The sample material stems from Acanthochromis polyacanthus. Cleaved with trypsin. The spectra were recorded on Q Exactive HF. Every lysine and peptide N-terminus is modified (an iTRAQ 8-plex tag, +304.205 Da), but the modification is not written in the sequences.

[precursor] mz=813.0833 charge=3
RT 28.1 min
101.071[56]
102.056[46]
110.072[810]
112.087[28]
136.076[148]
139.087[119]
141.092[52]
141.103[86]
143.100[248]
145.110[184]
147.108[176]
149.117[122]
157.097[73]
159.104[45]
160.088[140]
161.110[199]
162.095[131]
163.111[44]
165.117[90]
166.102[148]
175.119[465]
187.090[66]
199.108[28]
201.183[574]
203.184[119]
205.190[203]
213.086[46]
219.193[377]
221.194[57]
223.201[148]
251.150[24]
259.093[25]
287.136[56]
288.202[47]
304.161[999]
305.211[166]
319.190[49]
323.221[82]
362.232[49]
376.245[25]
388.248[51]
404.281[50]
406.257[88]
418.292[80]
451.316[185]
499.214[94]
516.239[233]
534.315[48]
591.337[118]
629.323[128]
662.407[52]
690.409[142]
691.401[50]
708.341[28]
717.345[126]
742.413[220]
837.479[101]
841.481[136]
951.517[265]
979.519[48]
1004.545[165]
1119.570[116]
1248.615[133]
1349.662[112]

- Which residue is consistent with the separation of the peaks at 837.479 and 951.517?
  Gap 114.038: asparagine (N), residue mass 114.043.

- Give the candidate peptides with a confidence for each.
  TQGVFNHTEDYVLLPDER
Reliability: almost certain
Not ruled out: nothing close

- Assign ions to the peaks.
  101.071 is imm(Q) | 102.056 is imm(E) | 110.072 is imm(H) | 112.087 is imm(R-NH3) | 136.076 is imm(Y) | 157.097 is GV internal | 175.119 is y1 | 213.086 is PD internal | 287.136 is y2-NH3 | 304.161 is y2 | 305.211 is tag ion | 406.257 is b1 | 499.214 is y4-NH3 | 516.239 is y4 | 534.315 is b2 | 591.337 is b3 | 629.323 is y5 | 690.409 is b4 | 708.341 is b10-H2O++ | 717.345 is b10++ | 742.413 is y6 | 837.479 is b5 | 841.481 is y7 | 951.517 is b6 | 1004.545 is y8 | 1119.570 is y9 | 1248.615 is y10 | 1349.662 is y11

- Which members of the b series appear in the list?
  b1, b2, b3, b4, b5, b6 and b10.

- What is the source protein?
  Cleavage stimulation factor subunit 1 (A0A3Q1HD70), residues 357 to 374; it is shared, with other genes numbering 1.

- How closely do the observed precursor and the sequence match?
  The computed m/z is 813.0815; the error is therefore +2.2 ppm.

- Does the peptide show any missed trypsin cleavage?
  Count: 0.